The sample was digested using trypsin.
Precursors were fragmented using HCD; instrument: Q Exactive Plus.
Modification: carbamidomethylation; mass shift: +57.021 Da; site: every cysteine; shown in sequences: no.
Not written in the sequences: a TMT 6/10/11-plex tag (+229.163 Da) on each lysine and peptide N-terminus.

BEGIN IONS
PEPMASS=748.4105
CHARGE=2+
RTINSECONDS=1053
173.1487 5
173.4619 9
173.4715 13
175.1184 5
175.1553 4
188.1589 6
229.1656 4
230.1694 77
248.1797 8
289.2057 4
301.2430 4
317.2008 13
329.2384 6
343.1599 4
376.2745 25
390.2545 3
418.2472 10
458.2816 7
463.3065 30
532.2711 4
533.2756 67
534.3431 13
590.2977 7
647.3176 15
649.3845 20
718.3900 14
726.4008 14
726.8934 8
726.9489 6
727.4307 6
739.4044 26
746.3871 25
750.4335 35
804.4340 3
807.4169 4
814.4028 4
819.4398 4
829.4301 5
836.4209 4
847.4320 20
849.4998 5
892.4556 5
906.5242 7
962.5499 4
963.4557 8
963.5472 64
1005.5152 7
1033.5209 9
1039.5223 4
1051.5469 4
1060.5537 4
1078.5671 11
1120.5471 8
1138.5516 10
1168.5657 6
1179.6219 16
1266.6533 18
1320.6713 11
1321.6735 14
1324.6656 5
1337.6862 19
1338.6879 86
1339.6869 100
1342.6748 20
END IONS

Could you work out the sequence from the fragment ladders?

Precursor neutral mass is 1494.806 Da (m/z 748.4105, charge state 2+).

We read the y series from the C-terminus, starting from water plus a proton (19.018):
y1 376.2745: +357.2567 = K(+229.16)
y2 463.3065: +87.0320 = S
y3 649.3845: +186.0780 = W
y4 750.4335: +101.0490 = T
y5 849.4998: +99.0663 = V
y6 906.5242: +57.0244 = G
y7 963.5472: +57.0230 = G
y8 1078.5671: +115.0199 = D
y9 1179.6219: +101.0548 = T
Gap from the last y ion to MH+: 316.19 = S with the terminal +229.16

b ladder as read from the N-terminus, with a proton (1.007) as the base:
b1 317.2008: +316.1935 = S with the terminal +229.16
b2 418.2472: +101.0464 = T
b3 533.2756: +115.0284 = D
b4 590.2977: +57.0221 = G
b5 647.3176: +57.0199 = G
b6 746.3871: +99.0695 = V
b7 847.4320: +101.0449 = T
b8 1033.5209: +186.0889 = W
b9 1120.5471: +87.0262 = S
The gap from the last b ion to the whole peptide (MH+, less water) is 357.26, which corresponds to K(+229.16)

Record: peptide STDGGVTWSK, matched; mass 1494.808 Da, calculated.

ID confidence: 0.99
Peak labels:
230.1694	cleaved tag
533.2756	b(3)
963.5472	y(7)
750.4335	y(4)
463.3065	y(2)
739.4044	parent-H2O(2+)
376.2745	y(1)
746.3871	b(6)
847.4320	b(7)
649.3845	y(3)
1179.6219	y(9)
647.3176	b(5)
718.3900	a(6)
317.2008	b(1)
1078.5671	y(8)
418.2472	b(2)
1033.5209	b(8)
1120.5471	b(9)
906.5242	y(6)
590.2977	b(4)
1005.5152	a(8)
849.4998	y(5)
829.4301	b(7)-H2O
289.2057	a(1)
819.4398	a(7)
1060.5537	y(8)-H2O
390.2545	a(2)
Looks chimeric with: VEFNEDGTK [z=2] - b(2) 458.2816, y(3) 534.3431, y(6) 892.4556, b(6) 963.4557, y(7) 1039.5223, y(8) 1168.5657